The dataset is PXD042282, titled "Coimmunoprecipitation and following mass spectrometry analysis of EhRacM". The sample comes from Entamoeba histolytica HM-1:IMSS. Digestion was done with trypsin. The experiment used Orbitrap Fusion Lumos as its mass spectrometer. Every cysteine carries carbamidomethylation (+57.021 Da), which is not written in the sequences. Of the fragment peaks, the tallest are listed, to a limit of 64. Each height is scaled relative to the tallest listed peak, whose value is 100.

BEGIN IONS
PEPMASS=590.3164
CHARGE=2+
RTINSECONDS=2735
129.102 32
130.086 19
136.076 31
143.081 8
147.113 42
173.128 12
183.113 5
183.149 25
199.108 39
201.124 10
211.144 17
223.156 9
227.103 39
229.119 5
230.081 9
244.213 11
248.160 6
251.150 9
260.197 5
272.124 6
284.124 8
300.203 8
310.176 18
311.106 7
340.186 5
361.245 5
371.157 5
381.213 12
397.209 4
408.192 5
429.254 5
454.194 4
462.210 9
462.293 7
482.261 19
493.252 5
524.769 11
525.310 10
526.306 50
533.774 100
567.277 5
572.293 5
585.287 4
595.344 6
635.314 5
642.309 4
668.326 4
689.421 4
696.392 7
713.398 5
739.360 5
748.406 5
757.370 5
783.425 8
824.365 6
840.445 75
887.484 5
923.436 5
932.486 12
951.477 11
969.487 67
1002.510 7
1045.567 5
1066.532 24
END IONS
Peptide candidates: {"LPEGSTITAYK": "99%"}
PTMs: none
Formula: C53H86N12O18
Precursor mass error: -0.0 ppm
Share of listed intensity explained: 69%
From protein: Probable threonine--tRNA ligase, cytoplasmic (EHI_103730, C4LVL5)
Residues: 202-212
Organism: Entamoeba histolytica
Fragment matches: 129.10 y1-H2O+, 130.09 y1-NH3+, 136.08 imm Y, 147.11 y1+, 183.15 a2+, 199.11 int(PE-CO), 211.14 b2+, 227.10 int(PE), 284.12 int(PEG), 310.18 y2+, 340.19 b3+, 371.16 int(PEGS), 381.21 y3+, 397.21 b4+, 482.26 y4+, 524.77 y10-H2O++, 533.77 y10++, 567.28 b6-H2O+, 585.29 b6+, 595.34 y5+, 696.39 y6+, 783.43 y7+, 840.45 y8+, 951.48 y9-H2O+, 969.49 y9+, 1066.53 y10+